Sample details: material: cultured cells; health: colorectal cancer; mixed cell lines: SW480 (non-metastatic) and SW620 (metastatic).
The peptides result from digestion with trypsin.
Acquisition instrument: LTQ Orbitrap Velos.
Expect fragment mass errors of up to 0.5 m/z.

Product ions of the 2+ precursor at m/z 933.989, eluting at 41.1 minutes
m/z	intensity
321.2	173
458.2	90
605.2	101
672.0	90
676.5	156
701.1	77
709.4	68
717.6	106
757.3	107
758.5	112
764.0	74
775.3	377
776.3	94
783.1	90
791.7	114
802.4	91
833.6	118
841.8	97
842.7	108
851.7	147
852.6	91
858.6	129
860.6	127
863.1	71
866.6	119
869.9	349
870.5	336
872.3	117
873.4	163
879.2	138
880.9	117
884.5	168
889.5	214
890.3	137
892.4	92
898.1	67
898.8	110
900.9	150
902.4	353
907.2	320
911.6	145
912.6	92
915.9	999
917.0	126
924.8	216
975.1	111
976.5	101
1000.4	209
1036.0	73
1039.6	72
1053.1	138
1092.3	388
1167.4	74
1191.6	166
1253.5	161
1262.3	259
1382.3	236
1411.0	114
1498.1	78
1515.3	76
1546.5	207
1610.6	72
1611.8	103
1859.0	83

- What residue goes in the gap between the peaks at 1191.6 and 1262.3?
  A difference of 70.7 is observed; it matches alanine (A), residue mass 71.0.

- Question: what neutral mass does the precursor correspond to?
  1865.963 Da, the result of (m/z minus 1.00728) times 2.

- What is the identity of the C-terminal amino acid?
  The residue is lysine (K).

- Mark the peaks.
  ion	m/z
y3+	321.2
y4+	458.2
y5+	605.2
y7+	775.3
y8+	890.3
y9+	1053.1
y11+	1253.5
y12+	1382.3
y14+	1610.6
y15++	869.9
b6+	701.1
b9+	1092.3
b10+	1191.6
b11+	1262.3
b13+	1546.5
y7-H2O+	757.3
y8-H2O+	872.3
parent-H2O++	924.8
y7+ M+1	776.3

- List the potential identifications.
  KKLDESIYDVAFHSSK (confidence 99%)